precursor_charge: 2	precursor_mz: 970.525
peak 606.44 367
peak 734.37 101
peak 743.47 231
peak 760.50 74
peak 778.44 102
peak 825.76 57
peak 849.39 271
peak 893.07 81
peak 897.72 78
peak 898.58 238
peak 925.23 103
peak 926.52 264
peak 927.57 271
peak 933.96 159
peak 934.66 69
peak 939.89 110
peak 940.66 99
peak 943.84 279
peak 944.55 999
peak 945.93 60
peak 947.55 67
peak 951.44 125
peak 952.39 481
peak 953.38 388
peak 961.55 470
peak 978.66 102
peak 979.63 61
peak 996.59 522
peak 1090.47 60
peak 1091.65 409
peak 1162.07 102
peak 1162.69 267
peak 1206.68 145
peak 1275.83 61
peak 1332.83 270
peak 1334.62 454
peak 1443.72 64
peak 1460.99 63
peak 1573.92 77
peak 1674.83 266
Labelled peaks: 606.44 = y5; 734.37 = y6; 944.55 = y8; 1091.65 = y9; 1162.69 = y10; 1275.83 = y11; 1332.83 = y12; 1460.99 = y13; 1573.92 = y14; 1674.83 = y15; 778.44 = b7; 849.39 = b8; 996.59 = b9; 1206.68 = b11; 1334.62 = b12; 926.52 = y8-H2O; 927.57 = y8-NH3; 1443.72 = y13-NH3; 893.07 = y16-H2O^2+; 760.50 = b7-H2O; 978.66 = b9-H2O; 961.55 = prec-H2O^2+
Proposed sequence: HQTLQGLAFPLQPEAQR(+6.02) 99%
Mods: a heavy SILAC label on R17; Molecular formula: C80[13C]6H136N26O25; Calculated mass: 1939.0371 Da; Organism: Mus musculus; Measured neutral mass: 1939.035 Da

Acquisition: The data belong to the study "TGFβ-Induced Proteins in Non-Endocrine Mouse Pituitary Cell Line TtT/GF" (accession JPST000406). The sample comes from Mus musculus. TtT/GF cells SILAC-labelled (light Arg/Lys vs 13C6 Arg/Lys); vehicle (light) mixed with TGFβ or SB431542 (heavy) samples; proteins fractionated into about 24 fractions; LC-MS/MS on LTQ Orbitrap. The sample: strain: TtT/GF; material: cultured cells; silac mix: vehicle (light) and SB431542 TGFβ receptor I inhibitor (heavy); fraction: fraction 12. The digesting enzyme was trypsin. Spectrometer: LTQ Orbitrap. Fragment tolerance: 0.5 m/z.